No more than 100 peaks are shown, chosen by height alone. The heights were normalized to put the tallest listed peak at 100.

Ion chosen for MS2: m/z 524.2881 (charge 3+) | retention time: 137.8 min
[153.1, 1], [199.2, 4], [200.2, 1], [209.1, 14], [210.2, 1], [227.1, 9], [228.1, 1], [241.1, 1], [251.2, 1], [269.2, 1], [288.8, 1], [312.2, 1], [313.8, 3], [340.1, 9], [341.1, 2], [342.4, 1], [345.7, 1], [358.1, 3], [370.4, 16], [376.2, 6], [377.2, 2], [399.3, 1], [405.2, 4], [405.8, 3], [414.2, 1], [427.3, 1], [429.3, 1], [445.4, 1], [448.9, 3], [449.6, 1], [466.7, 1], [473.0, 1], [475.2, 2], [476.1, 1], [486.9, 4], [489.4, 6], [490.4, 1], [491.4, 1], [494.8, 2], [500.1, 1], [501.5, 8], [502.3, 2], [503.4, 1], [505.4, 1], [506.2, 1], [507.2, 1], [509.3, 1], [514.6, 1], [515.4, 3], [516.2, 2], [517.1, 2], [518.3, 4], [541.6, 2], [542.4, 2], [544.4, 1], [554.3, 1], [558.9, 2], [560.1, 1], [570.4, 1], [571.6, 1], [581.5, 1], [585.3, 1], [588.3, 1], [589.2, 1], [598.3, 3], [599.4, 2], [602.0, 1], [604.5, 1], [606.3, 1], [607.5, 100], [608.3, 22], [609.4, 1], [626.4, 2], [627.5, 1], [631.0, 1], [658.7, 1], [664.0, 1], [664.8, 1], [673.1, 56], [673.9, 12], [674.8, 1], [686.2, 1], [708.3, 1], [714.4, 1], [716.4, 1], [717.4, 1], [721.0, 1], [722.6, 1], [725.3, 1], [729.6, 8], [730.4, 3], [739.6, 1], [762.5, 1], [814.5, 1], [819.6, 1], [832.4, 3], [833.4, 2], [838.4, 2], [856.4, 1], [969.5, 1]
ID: IP[Oxidation]MPDFDLHLK[TMT6plex] - 0.98
PTMs: oxidation on P2 and a TMT 6/10/11-plex tag on K11
Intensity explained: 66%
Bond coverage: 9 of 10
Source protein: Neuroblast differentiation-associated protein AHNAK (AHNAK, Q09666)
Taxon: Homo sapiens
Measured neutral mass: 1569.842 Da
Labelled peaks: a2+ 199.2; b2-H2O+ 209.1; b2+ 227.1; y3++ 313.8; b3-H2O+ 340.1; b3+ 358.1; y4++ 370.4; y1+ 376.2; y1+ iso1 377.2; y9+++ 448.9; y2+ 489.4; y2+ iso1 490.4; y6++ 501.5; precursor-H2O+++ 518.3; y7++ 558.9; y8++ 607.5; y9++ 673.1; y10++ 729.6; b7+ 832.4; b7+ iso1 833.4

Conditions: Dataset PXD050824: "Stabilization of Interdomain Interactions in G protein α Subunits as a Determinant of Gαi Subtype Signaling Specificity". Sample species: Homo sapiens. Protein cleavage by trypsin. Data were collected with CID fragmentation on Orbitrap Fusion. Fragment m/z values are accurate only to about 0.5.